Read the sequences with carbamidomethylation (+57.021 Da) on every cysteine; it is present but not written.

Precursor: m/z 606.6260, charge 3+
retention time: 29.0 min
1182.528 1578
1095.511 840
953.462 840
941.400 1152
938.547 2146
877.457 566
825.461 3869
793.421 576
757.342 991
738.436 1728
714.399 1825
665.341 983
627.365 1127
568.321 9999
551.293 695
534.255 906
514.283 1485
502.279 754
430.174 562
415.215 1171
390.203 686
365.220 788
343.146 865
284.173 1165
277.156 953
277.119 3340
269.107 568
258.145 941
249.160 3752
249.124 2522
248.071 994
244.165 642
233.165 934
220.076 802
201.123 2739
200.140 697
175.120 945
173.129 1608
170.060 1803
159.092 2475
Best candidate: WPSPEETNYSIVMHK 0.90
Mods: none | Chemical formula: C82H120N20O25S | Mass error: +5.9 ppm | Share of listed intensity explained: 17% | Observed mass: 1816.856 Da | Residues the ladder does not order: W1-N8, H14-K15
Annotated peaks: 159.09 [Imm-W], 284.17 [y(2)+], 415.22 [y(3)+], 514.28 [y(4)+], 627.37 [y(5)+], 714.40 [y(6)+], 877.46 [y(7)+], 941.40 [b(8)+]
Looks chimeric with: YLCSLSDSEVYHFAK, 3+, precursor 606.95. Ions: 277.16 [b(2)+], 365.22 [y(3)+], 502.28 [y(4)+], 665.34 [y(5)+], 1095.51 [y(9)+]

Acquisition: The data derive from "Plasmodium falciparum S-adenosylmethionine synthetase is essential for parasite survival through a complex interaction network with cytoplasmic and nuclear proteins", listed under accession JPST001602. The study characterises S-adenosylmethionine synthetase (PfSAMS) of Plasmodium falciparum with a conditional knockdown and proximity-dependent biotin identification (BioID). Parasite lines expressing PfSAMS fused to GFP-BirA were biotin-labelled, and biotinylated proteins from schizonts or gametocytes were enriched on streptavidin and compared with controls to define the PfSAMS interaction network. The sample: organism: Plasmodium falciparum; strain: NF54; extract: streptavidin pull-down of biotinylated proteins; method: nanoLC-MS/MS Orbitrap Exploris 480 DDA positive mode. Protease: trypsin. Fragment ions were generated by HCD.